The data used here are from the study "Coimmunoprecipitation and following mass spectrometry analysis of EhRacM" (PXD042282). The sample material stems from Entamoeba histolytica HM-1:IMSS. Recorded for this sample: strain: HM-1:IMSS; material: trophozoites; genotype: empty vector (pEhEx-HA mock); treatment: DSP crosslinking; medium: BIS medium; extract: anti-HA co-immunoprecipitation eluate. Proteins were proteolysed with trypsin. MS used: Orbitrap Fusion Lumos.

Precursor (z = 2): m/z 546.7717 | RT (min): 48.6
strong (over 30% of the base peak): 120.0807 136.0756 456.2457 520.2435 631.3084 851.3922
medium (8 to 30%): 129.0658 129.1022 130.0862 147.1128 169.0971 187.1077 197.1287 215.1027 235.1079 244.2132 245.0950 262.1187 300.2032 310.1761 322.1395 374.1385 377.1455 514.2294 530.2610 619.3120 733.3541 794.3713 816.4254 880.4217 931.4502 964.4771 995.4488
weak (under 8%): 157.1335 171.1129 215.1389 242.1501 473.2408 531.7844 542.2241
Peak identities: 147.1128 is y1 +K; 310.1761 is y2 +Y; 473.2408 is y3 +Y; 530.2610 is y4 +G; 631.3084 is y5 +T; 794.3713 is y6 +Y; 851.3922 is y7 +G; 964.4771 is y8 +L; 129.0658 is b2 +GA; 242.1501 is b3 +L; 129.1022 is y1-H2O; 130.0862 is y1-NH3; 322.1395 is int. GYT; 136.0756 is immonium Y
Best hit: GALGYTGYYK
How sure: very high
Chemical formula: C52H73N11O15; Precursor error: +0.1 ppm; Intensity explained: 43%; Species: Entamoeba histolytica
Looks chimeric with: VDFNVPM(ox)EK, charge 2, m/z 547.76; its peaks: 215.1027 is b2; 520.2435 is y4; 619.3120 is y5; 733.3541 is y6; 880.4217 is y7; 995.4488 is y8